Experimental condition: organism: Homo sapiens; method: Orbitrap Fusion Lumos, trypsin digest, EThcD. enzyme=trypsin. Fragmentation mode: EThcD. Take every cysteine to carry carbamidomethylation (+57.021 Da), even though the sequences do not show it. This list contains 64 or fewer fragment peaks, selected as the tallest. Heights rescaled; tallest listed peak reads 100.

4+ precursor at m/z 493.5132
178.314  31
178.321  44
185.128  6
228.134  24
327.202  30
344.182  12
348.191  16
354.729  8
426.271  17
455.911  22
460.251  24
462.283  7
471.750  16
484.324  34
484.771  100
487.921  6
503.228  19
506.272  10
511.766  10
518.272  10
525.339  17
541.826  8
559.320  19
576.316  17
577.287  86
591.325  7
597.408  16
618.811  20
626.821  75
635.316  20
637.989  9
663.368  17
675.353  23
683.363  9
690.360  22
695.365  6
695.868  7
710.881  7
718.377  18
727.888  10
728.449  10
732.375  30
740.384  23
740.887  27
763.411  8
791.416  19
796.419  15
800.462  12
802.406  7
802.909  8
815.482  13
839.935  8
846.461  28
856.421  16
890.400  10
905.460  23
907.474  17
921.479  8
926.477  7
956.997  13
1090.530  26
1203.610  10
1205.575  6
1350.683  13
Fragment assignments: c4 at 518.27; z4 at 525.34; z9(2+) at 541.83; z12(2+) at 663.37; z13(2+) at 727.89; z14(2+) at 796.42; c14(2+) at 802.41; c14(2+)+i at 802.91; z15(2+) at 839.94; c8 at 890.40; c16(2+) at 907.47; c11 at 1205.58
Assignment: LYSHEEGGTLTELRLPR (confidence 0.90)
Modified residues: none; Chemical formula: C86H139N25O28; Calculated mass: 1970.0221 Da; Precursor mass error: +0.8 ppm; Share of listed intensity explained: 11%; Bonds covered: 9 of 16; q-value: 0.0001; Order not shown by the fragments: L1-Y2, E6-G8, T9-T11, E12-L13, L15-P16